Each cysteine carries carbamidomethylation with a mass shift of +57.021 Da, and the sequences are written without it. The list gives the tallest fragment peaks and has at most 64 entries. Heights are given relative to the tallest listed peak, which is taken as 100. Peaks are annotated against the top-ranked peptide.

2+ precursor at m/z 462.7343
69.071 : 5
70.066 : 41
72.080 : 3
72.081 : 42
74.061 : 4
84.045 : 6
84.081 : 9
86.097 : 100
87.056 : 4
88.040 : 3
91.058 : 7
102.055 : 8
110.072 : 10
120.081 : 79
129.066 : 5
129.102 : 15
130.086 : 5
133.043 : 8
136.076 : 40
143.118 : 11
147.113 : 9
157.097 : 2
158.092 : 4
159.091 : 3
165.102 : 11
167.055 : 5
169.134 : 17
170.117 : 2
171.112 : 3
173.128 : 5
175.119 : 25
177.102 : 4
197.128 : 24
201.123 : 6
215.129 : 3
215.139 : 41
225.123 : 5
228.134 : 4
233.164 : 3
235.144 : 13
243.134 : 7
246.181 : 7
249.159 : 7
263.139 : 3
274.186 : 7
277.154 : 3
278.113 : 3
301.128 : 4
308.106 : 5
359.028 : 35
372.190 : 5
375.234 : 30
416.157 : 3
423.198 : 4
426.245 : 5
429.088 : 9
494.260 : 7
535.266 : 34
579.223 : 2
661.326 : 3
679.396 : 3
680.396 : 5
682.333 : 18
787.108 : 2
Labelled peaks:
- 72.08: immonium V
- 74.06: immonium T
- 84.05: immonium E-H2O
- 86.10: immonium L/I
- 102.06: a1
- 120.08: immonium F
- 133.04: immonium C(cam)
- 158.09: y1-NH3
- 173.13: TV-CO internal
- 175.12: y1
- 201.12: TV internal
- 215.14: a2
- 225.12: b2-H2O
- 243.13: b2
- 274.19: y2
- 308.11: FC internal
- 372.19: b3-H2O
- 375.23: y3
- 535.27: y4
- 682.33: y5
Peptide call: ELFCTVR [98%]
Elemental formula: C40H65N11O12S | Calculated mass: 923.4535 Da | Protein: Translin (tsn, A0A8P4GM56) | Residues: 63-69 | Organism: Dicentrarchus labrax

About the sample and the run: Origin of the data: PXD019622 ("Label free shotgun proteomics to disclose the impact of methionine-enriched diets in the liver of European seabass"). Organism: Dicentrarchus labrax. Conditions of this sample: material: liver; time: 85 days of feeding. Proteins were cut into peptides with trypsin. Instrument of acquisition: Q Exactive.